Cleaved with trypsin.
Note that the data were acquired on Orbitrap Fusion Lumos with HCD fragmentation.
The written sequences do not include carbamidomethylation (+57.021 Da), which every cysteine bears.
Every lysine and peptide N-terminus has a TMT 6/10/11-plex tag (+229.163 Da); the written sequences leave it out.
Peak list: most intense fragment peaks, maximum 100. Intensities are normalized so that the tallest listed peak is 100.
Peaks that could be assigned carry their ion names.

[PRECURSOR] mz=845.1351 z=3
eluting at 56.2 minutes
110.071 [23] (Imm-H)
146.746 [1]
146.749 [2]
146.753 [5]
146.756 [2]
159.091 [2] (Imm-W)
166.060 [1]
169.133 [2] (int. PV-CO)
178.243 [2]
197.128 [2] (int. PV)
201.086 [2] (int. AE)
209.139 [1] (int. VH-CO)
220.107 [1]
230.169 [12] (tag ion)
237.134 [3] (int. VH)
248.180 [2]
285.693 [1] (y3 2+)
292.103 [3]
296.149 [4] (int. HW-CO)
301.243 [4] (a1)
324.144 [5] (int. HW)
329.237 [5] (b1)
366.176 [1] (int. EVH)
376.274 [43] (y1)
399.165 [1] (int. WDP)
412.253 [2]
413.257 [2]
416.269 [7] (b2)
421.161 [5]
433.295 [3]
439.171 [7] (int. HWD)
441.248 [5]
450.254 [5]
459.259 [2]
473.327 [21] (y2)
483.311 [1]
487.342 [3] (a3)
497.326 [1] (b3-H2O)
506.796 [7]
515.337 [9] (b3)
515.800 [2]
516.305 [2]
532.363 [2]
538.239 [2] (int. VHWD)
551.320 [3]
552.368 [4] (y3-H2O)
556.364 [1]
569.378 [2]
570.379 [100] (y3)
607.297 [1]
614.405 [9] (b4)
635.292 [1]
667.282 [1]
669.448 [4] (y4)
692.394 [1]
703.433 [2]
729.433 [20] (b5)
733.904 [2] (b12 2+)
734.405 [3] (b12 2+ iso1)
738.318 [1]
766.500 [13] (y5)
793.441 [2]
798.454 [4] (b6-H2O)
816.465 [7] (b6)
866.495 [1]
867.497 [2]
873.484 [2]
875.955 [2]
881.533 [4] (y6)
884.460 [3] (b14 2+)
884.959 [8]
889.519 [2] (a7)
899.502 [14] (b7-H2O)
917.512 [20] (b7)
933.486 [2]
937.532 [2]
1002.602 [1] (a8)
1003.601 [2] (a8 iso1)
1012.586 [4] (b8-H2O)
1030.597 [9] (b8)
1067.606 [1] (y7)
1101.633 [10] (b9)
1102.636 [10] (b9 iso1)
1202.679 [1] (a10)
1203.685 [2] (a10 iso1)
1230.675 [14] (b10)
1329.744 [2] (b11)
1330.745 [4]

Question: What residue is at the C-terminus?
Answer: Lysine, i.e. K.

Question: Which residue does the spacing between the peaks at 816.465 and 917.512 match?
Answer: The spacing comes out at 101.047. That corresponds to threonine (T), residue mass 101.048.

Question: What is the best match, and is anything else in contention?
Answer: VSVVN(deam)STLAEVHWDPVPPK
Assignment confidence: 99%

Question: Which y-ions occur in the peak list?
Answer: y1, y2, y3, y4, y5, y6 and y7.

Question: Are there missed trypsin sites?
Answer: It has none.